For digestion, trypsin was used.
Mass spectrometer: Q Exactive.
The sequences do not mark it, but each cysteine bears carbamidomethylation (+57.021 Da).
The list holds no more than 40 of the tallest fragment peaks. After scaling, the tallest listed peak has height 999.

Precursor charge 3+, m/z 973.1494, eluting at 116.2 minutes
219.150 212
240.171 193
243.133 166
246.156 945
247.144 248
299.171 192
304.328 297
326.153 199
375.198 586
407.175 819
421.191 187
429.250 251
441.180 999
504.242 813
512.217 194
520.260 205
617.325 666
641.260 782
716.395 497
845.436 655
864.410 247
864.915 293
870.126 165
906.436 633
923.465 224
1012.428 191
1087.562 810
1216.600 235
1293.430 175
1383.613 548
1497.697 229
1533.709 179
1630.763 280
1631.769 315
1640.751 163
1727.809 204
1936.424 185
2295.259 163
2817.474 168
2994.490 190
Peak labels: [(246.156, "y2 +AR"), (375.198, "y3 +E"), (504.242, "y4 +E"), (617.325, "y5 +L"), (716.395, "y6 +V"), (845.436, "y7 +E"), (1087.562, "y9 +LE"), (1216.600, "y10 +E"), (1533.709, "y13 +MDA"), (1727.809, "y15 +PP"), (864.410, "y15(2+)"), (923.465, "b8"), (906.436, "b8-NH3"), (243.133, "internal-EL"), (299.171, "internal-ANL"), (326.153, "internal-PPM"), (441.180, "internal-PPMD"), (512.217, "internal-PPMDA"), (641.260, "internal-PPMDAE"), (864.915, "y15(2+) 13C")]
Proposed peptide: VANLFNTYPGLPPMDAELEEVLEEAR
Confidence: 90%
Molecular formula: C130H201N31O43S
Theoretical neutral mass: 2916.4215 Da
Precursor error: +1.7 ppm
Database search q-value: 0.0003
Termini: one end was not made by the enzyme